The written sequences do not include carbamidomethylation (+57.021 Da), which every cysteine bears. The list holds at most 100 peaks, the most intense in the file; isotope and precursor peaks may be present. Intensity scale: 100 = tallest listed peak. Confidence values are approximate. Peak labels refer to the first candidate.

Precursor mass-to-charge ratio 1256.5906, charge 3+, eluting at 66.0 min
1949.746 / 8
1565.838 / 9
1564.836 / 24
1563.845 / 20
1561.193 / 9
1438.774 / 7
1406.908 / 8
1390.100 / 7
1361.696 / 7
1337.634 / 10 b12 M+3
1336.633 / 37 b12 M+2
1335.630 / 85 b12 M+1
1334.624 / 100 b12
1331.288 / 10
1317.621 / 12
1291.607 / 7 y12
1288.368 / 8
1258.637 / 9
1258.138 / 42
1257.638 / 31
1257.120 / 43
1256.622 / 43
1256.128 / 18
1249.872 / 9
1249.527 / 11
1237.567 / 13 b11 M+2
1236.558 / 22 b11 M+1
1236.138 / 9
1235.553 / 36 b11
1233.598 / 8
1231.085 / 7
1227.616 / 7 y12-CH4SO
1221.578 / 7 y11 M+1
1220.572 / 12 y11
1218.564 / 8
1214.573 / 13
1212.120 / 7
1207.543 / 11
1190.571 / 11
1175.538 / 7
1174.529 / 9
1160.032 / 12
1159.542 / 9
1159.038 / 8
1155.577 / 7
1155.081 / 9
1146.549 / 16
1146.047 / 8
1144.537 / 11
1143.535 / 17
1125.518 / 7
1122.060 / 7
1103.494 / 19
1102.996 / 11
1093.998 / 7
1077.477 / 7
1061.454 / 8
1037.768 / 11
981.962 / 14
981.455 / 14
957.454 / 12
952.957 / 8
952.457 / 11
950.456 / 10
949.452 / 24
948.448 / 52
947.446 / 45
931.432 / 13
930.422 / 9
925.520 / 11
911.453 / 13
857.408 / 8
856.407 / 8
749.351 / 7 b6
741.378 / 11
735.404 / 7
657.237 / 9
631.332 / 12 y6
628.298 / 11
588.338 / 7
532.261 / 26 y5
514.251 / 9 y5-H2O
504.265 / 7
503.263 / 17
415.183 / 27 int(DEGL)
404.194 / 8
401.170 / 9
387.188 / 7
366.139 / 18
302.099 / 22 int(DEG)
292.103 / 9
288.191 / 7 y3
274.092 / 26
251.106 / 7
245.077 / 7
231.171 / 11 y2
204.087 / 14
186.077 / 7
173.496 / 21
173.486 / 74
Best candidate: EFFPLDESGNVVPSDTNILDTWAAM(+15.99)EELVDEGLV [90%]
Formula: C167H251N37O60S
Mass error: +1.4 ppm
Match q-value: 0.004
Source protein: Aldo-keto reductase family 1 member B1 (AKR1B1, P15121)
Location: 121-154
Order not fixed by the main ion series: E1-D6, E7-V11, P13-W22, A24-L28, D30-E31, L33-V34

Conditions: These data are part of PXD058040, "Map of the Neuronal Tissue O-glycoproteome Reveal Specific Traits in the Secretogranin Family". Sample from Homo sapiens. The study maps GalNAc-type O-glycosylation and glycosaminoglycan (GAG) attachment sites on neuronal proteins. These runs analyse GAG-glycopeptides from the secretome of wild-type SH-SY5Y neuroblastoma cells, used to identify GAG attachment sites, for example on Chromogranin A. The sample: strain: SH-SY5Y; material: conditioned culture medium (secretome); genotype: wild type; medium: serum-free RPMI. The proteins had been digested by trypsin. Peptides were fragmented with HCD and the spectra were recorded on Orbitrap Fusion.